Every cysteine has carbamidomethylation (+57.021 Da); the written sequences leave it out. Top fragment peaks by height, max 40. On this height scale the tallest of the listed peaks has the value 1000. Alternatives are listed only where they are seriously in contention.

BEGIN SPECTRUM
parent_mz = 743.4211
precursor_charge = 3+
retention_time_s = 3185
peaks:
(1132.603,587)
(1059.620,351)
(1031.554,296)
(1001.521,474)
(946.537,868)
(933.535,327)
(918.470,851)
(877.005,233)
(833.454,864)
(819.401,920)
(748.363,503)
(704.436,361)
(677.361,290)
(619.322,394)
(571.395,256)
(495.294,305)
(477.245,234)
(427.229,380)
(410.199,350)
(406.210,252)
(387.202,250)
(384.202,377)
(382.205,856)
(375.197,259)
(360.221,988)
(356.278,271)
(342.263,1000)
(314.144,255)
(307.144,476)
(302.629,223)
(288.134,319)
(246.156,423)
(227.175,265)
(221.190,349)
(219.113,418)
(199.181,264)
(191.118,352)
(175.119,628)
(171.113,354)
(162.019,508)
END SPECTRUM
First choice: FASVAPPISLITIVAEMLEAR
ID confidence: fairly high
Modified residues: none | Elemental formula: C102H170N24O29S | Intensity explained: 36% | Bonds covered: 11 of 20 | Taxon: Echinococcus multilocularis | Order not shown by the fragments: F1-A2, S3-A5, P6-I11, M17-L18
Matched peaks:
ion	m/z
y1+	175.119
a2+	191.118
b2+	219.113
y2+	246.156
b3-H2O+	288.134
y3+	375.197
b4-H2O+	387.202
y5+	619.322
y6+	748.363
y7+	819.401
y16++	877.005
y8+	918.470
y9+	1031.554
y10+	1132.603
Probably co-isolated: LGANAILGVSLAVCK (2+, m/z 743.42): b2+ 171.113, y2+ 307.144, y3+ 406.210, b5+ 427.229, y4+ 477.245, y6+ 677.361, y8+ 833.454, y9+ 946.537, y10+ 1059.620

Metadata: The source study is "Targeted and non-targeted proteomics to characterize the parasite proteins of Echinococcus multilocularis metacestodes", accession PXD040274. Taxon: Echinococcus multilocularis. Sample conditions: material: metacestode vesicle tissue; method: nanoLC C18, Q Exactive, data-dependent label-free. Enzymatic digestion was performed using trypsin. The peptide ions were fragmented by HCD.